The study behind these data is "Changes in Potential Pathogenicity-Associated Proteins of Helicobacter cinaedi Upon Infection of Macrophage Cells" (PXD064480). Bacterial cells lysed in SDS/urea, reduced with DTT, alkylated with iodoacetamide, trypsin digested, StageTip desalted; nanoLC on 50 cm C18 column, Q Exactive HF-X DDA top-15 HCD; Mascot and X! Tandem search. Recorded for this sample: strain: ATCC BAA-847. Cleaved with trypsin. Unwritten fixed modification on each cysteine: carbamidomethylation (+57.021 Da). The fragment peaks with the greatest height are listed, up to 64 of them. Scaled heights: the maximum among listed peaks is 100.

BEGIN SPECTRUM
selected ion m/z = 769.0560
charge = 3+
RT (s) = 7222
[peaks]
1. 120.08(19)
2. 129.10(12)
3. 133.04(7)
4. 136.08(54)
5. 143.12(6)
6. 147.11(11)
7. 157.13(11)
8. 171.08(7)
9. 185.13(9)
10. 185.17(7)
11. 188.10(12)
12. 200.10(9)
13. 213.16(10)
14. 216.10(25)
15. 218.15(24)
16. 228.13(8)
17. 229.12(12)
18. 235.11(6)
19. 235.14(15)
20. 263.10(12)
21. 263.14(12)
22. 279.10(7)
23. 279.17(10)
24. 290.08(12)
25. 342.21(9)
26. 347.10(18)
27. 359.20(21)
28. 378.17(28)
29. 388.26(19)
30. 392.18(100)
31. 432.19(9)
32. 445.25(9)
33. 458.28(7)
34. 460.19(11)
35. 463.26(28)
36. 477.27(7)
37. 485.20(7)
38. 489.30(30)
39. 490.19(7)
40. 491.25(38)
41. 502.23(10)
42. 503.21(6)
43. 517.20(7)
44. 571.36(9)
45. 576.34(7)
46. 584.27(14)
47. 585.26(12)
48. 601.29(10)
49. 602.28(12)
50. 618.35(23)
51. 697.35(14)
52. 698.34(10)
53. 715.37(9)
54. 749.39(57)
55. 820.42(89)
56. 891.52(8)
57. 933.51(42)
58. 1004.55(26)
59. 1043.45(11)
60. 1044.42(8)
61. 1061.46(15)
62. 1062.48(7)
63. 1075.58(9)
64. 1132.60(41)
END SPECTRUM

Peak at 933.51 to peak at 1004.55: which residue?
Gap 71.04: alanine (A), residue mass 71.04.

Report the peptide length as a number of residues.
Peptide length = 23 residues.

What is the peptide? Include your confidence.
NTTNAVICEGIGAAIAMETGIAK
P(correct): 0.99
Lower-ranked matches: none

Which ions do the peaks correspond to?
y1+ = 147.11, y2+ = 218.15, y4+ = 388.26, y5+ = 489.30, y6+ = 618.35, y7+ = 749.39, y8+ = 820.42, y9+ = 933.51, y10+ = 1004.55, y11+ = 1075.58, y12+ = 1132.60, b2+ = 216.10, b5+ = 502.23, b6+ = 601.29, y1-H2O+ = 129.10, b5-NH3+ = 485.20, b6-NH3+ = 584.27, b7-NH3+ = 697.35, b10-NH3+ = 1043.45, a2+ = 188.10, AI-CO internal = 157.13, AI internal = 185.13, VI-CO internal = 185.17, GAA internal = 200.10, VI internal = 213.16, GIG internal = 228.13, CE internal = 290.08, CEG internal = 347.10, ICEG internal = 460.19, imm C(cam) = 133.04